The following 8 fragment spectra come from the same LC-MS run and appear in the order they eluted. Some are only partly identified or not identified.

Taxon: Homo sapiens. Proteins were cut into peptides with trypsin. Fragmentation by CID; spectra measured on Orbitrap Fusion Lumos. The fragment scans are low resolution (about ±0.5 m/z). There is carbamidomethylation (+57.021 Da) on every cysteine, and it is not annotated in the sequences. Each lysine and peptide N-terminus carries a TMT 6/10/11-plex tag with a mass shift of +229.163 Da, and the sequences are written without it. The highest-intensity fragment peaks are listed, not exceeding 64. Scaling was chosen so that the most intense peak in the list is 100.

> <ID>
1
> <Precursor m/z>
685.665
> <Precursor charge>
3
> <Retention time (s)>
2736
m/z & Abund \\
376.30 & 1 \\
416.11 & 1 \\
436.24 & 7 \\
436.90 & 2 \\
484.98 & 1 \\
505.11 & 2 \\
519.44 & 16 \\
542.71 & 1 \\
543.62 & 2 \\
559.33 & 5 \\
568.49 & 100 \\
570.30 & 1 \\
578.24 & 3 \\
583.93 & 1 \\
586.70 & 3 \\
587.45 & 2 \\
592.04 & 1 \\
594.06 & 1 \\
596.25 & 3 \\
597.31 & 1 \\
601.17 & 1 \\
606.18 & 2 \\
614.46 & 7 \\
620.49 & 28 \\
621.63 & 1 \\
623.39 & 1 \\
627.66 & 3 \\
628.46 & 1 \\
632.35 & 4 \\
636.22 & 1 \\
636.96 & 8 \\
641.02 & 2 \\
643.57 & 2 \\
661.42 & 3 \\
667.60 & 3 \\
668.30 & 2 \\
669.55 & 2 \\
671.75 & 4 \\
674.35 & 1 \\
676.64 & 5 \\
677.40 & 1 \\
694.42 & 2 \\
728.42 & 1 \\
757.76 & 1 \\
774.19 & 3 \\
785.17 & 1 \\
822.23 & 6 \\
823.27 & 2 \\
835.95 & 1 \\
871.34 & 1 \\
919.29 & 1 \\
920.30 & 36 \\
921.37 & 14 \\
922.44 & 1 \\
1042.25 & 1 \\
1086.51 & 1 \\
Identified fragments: 436.24 = y6++, 519.44 = y8-H3PO4++ or y7++, 559.33 = y8-H2O++, 568.49 = y8++, 596.25 = b4-H3PO4, 597.31 = b4-H3PO4 13C, 606.18 = y3, 822.23 = b6-H3PO4, 823.27 = b6-H3PO4 13C, 920.30 = b6, 921.37 = b6 13C
Proposed sequence: VSPT[Phospho]PEPS[Phospho]PPATEK, 0.55; alternatively VS[Phospho]PTPEPS[Phospho]PPATEK, 0.45
The site of the modification is ambiguous.

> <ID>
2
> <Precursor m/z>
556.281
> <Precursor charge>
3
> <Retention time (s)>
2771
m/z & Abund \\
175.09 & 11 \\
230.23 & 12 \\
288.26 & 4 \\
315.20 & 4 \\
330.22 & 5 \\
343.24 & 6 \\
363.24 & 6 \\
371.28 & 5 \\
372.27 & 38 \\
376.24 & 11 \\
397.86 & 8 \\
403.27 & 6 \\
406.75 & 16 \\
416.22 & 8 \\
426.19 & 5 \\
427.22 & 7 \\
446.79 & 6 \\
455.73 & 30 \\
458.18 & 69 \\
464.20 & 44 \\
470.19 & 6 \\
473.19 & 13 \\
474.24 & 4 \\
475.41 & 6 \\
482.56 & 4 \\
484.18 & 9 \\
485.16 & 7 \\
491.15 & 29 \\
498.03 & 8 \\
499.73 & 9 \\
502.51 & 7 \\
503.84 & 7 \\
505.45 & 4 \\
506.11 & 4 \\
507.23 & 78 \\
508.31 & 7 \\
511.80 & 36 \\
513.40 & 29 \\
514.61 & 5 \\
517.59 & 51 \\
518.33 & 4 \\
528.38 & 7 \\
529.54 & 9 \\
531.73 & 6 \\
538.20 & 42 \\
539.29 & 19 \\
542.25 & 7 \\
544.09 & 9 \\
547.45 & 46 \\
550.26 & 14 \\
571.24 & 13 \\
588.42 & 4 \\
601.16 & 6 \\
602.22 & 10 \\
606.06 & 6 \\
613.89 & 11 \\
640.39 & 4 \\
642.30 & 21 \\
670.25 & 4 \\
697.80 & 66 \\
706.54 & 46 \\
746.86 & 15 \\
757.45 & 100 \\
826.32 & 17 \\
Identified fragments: 175.09 = y1, 343.24 = b1, 372.27 = y6++, 403.27 = y3, 406.75 = y7-H3PO4++, 455.73 = y7++, 513.40 = b3 or y8++, 550.26 = prec-H2O+++, 613.89 = y11-H3PO4++, 640.39 = b10-H3PO4++, 642.30 = b4, 697.80 = b11-H3PO4++, 746.86 = b11++, 757.45 = b5
Proposed sequence: IIGEDS[Phospho]PSRLDR, 0.98

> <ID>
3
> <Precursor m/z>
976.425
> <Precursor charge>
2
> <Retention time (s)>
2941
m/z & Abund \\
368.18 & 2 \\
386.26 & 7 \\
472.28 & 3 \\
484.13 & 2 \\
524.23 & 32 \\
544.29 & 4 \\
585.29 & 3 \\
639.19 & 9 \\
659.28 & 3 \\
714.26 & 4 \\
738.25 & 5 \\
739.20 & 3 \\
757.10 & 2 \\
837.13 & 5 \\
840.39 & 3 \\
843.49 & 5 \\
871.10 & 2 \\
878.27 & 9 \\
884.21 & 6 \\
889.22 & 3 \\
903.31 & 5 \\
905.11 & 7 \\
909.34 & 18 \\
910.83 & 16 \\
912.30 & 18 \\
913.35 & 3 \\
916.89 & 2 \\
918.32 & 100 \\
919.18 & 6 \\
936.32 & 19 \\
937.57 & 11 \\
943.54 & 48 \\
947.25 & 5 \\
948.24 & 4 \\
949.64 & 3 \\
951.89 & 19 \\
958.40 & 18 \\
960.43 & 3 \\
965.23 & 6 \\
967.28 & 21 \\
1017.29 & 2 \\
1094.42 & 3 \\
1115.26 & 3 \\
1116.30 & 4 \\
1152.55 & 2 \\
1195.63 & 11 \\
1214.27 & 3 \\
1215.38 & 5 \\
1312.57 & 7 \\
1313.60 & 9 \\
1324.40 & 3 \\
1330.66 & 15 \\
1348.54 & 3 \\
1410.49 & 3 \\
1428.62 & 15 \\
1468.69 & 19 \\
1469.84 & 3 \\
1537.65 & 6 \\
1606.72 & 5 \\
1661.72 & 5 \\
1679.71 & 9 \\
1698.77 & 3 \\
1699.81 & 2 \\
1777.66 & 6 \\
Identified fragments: 386.26 = b2-H3PO4, 484.13 = b2, 524.23 = y4, 639.19 = y5, 659.28 = b5-H3PO4, 738.25 = y6, 757.10 = b5, 840.39 = b6-H2O, 889.22 = b7-H3PO4, 967.28 = prec-H2O++, 1017.29 = b8-H3PO4, 1094.42 = y9, 1115.26 = b8, 1195.63 = y10, 1313.60 = b10, 1330.66 = b11-H3PO4, 1410.49 = b11-H2O, 1428.62 = b11, 1468.69 = y13, 1469.84 = y13 13C, 1537.65 = y14-H3PO4, 1679.71 = b14-H3PO4, 1777.66 = b14
Proposed sequence: SS[Phospho]GSETEQVVDFSDR, 0.80; alternatively S[Phospho]SGSETEQVVDFSDR, 0.10; alternatively SSGS[Phospho]ETEQVVDFSDR, 0.05
The site of the modification is ambiguous.

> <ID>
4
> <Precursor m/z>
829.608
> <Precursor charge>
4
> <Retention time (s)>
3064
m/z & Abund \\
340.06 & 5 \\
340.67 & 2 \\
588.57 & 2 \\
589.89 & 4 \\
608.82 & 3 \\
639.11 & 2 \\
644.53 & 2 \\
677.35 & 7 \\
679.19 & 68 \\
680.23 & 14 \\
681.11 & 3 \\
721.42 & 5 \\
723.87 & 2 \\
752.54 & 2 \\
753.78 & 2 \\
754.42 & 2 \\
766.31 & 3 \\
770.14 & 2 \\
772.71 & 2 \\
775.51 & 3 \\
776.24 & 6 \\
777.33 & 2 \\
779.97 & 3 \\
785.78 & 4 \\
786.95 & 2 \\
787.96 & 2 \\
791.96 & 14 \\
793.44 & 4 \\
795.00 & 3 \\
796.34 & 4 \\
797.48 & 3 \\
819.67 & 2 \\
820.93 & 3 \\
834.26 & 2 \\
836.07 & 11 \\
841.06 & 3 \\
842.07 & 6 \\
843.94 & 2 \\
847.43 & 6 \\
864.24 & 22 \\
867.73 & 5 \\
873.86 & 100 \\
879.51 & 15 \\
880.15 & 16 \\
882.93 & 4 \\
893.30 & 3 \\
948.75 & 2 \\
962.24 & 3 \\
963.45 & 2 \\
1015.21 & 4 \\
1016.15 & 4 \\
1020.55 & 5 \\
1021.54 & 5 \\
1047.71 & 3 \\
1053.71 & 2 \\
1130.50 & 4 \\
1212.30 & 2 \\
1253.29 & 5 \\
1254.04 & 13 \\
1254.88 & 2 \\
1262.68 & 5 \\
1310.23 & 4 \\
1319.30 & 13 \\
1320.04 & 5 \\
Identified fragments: 679.19 = y5, 680.23 = y5 13C, 776.24 = b5, 777.33 = b5 13C, 791.96 = y6, 879.51 = y12++, 893.30 = y7, 962.24 = b7
Proposed sequence: DTSENADGQS[Phospho]DENKDDYTIPDEYR, 0.90

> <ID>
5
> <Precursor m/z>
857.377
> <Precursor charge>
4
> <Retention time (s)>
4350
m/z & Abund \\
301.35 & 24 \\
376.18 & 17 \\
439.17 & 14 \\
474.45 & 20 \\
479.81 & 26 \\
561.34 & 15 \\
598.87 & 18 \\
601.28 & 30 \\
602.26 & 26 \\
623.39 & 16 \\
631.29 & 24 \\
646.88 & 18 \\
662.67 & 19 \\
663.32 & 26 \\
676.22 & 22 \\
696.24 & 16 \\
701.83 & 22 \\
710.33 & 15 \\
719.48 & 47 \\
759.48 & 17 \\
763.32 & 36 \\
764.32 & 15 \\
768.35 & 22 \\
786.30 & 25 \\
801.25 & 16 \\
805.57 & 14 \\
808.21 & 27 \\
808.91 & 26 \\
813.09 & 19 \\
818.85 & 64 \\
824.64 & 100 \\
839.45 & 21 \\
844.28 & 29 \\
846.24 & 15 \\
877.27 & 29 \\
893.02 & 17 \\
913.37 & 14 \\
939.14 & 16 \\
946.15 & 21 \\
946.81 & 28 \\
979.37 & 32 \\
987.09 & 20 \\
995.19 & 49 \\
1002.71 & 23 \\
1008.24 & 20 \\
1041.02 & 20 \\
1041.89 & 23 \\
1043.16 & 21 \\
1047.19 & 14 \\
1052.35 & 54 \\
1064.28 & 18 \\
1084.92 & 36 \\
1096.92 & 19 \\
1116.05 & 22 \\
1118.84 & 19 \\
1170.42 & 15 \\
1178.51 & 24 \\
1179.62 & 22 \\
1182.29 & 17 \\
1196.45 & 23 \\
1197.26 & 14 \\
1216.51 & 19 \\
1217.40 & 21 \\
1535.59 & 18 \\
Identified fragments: 561.34 = y5, 598.87 = y11++, 676.22 = y6, 719.48 = y13++, 763.32 = y7, 764.32 = y7 13C, 939.14 = b14++, 946.81 = y17++ or b15-H3PO4++, 979.37 = y9, 995.19 = b15++, 1052.35 = b16++, 1064.28 = b7, 1116.05 = b17++ or y20-H2O++, 1178.51 = b8, 1179.62 = b8 13C, 1182.29 = y21++, 1196.45 = y11, 1197.26 = y11 13C, 1217.40 = y22++, 1535.59 = b11
Proposed sequence: QEQS[Phospho]PNANNDQPEDLIQGCSESDSSVLR, 0.90

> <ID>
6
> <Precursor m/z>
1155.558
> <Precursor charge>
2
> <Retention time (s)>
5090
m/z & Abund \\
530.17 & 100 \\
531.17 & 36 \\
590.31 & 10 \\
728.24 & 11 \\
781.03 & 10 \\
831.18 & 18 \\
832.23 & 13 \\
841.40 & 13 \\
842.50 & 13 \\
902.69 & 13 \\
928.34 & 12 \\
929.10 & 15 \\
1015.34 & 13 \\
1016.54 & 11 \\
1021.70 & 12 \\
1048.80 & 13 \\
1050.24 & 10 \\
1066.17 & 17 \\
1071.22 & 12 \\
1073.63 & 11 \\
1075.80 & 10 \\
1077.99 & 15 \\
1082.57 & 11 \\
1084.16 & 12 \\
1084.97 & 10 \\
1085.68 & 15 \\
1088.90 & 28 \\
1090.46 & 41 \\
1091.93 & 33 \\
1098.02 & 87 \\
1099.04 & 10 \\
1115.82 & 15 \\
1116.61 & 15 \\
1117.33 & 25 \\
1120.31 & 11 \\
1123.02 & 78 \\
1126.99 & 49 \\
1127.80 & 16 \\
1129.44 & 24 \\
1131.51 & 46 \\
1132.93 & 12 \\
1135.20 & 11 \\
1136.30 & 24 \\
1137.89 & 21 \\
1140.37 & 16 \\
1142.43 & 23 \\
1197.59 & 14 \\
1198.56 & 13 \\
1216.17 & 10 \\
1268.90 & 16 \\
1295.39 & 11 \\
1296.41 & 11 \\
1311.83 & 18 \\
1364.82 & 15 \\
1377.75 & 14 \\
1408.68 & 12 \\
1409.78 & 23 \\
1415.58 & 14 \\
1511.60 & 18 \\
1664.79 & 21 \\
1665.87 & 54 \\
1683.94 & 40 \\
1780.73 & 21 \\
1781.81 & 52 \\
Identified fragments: 530.17 = y4, 531.17 = y4 13C, 728.24 = b5, 831.18 = y7, 841.40 = b6, 928.34 = b7, 1015.34 = y9, 1197.59 = b10-H3PO4, 1198.56 = b10-H3PO4 13C, 1295.39 = b10, 1296.41 = b10 13C, 1408.68 = b11, 1665.87 = b14, 1780.73 = b15
Proposed sequence: AAVQELSS[Phospho]SILAGEDPEER, 0.65; alternatively AAVQELS[Phospho]SSILAGEDPEER, 0.25; alternatively AAVQELSSS[Phospho]ILAGEDPEER, 0.10
The site of the modification is ambiguous.

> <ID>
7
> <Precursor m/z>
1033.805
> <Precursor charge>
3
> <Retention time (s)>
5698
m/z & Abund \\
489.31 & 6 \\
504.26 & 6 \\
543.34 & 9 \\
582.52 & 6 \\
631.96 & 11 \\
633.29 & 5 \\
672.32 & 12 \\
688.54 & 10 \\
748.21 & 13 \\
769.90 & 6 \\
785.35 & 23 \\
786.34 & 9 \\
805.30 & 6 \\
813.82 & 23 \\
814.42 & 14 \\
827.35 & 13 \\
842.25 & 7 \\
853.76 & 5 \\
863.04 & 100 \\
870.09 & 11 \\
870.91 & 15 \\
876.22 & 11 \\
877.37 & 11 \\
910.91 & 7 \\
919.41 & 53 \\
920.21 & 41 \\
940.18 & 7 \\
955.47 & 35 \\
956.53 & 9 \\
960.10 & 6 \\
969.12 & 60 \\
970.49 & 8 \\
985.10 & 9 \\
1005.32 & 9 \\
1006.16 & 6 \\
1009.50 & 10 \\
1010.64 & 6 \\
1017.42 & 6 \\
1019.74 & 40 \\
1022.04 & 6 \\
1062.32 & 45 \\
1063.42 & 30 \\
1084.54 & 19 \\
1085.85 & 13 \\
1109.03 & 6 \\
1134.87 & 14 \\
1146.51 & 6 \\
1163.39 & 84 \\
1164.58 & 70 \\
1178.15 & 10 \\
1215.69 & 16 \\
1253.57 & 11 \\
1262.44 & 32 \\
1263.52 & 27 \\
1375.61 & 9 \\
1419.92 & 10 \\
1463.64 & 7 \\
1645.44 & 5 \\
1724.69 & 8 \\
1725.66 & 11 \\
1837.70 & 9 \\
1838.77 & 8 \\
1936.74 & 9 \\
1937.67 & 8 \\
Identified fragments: 504.26 = y4, 543.34 = b3, 631.96 = y11++, 633.29 = y5, 672.32 = b4, 688.54 = y12++, 748.21 = y6, 769.90 = b12++, 785.35 = b5, 786.34 = b5 13C, 813.82 = b14-H3PO4++, 827.35 = b13++, 842.25 = b6, 853.76 = b14-H2O++, 863.04 = b14++, 870.91 = b15-H3PO4++, 876.22 = y7, 919.41 = b15++, 955.47 = b7, 956.53 = b7 13C, 969.12 = b16++, 970.49 = b17-H3PO4++, 1005.32 = y8, 1006.16 = y8 13C, 1019.74 = b17++, 1062.32 = y9, 1063.42 = y9 13C, 1084.54 = b8, 1109.03 = y21-H3PO4++, 1146.51 = y10-NH3, 1163.39 = y10, 1164.58 = y10 13C, 1262.44 = y11, 1263.52 = y11 13C, 1375.61 = y12, 1419.92 = b24++, 1463.64 = b25++, 1724.69 = b14, 1837.70 = b15, 1936.74 = b16, 1937.67 = b16 13C
Proposed sequence: IAEEIGIEGS[Phospho]DDDALVTGEQDEELSR, 0.99

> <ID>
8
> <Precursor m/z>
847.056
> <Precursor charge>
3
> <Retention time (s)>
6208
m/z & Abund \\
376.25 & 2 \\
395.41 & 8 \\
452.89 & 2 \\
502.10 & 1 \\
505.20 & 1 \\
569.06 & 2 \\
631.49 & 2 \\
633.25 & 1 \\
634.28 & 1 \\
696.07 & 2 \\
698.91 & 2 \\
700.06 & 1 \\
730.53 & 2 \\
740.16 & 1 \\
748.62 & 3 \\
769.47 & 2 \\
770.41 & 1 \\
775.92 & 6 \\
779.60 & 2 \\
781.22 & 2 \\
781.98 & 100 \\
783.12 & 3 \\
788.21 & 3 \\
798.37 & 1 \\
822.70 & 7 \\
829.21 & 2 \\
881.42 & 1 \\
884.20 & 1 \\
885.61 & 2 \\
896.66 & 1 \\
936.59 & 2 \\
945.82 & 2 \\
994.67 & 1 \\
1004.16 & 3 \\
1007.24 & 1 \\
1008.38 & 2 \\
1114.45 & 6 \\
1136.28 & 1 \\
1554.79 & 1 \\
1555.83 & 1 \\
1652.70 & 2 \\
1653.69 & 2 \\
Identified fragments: 395.41 = y6-H3PO4++, 779.60 = y12-H3PO4++, 1554.79 = b12-H3PO4, 1555.83 = b12-H3PO4 13C, 1652.70 = b12, 1653.69 = b12 13C
Proposed sequence: LLLAEDS[Phospho]EEEVDFLS[Phospho]ERR, 0.90